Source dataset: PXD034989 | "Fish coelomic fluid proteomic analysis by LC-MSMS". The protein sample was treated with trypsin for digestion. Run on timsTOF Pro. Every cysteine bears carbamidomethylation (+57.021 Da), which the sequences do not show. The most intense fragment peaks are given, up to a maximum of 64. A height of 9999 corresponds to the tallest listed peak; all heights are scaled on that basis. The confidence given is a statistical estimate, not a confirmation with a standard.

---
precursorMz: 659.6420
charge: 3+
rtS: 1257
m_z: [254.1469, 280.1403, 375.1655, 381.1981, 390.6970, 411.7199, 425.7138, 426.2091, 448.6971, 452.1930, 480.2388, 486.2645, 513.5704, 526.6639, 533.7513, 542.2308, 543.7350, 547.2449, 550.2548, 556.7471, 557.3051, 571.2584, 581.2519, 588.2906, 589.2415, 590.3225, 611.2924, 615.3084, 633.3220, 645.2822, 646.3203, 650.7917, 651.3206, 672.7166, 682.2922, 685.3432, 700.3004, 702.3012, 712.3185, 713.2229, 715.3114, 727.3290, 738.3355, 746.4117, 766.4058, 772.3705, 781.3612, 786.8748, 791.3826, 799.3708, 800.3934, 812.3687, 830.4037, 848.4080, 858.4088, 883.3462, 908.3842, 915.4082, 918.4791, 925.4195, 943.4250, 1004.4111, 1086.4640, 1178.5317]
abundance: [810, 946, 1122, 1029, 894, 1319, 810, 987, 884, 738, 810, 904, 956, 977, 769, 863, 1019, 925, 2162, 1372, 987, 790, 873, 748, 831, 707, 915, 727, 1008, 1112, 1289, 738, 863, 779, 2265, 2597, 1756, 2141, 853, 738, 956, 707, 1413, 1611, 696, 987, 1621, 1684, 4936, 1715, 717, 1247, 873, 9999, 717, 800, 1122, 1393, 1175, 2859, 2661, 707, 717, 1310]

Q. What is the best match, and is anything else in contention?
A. EFQHGTVSGWGGTENKDK, 99%

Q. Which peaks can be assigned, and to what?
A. {"848.4080": "y8", "791.3826": "y7", "925.4195": "b9-H2O", "943.4250": "b9", "682.2922": "b6-H2O", "700.3004": "b6", "799.3708": "b7", "786.8748": "y15^2+", "781.3612": "b7-H2O", "556.7471": "b10-NH3^2+", "1178.5317": "y11", "633.3220": "y5", "486.2645": "y4-H2O", "581.2519": "b5-H2O", "830.4037": "y8-H2O", "542.2308": "b4", "615.3084": "y5-H2O", "858.4088": "b16^2+"}

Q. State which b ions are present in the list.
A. b4, b6, b7, b9 and b16.

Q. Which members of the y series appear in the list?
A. y5, y7, y8, y11 and y15.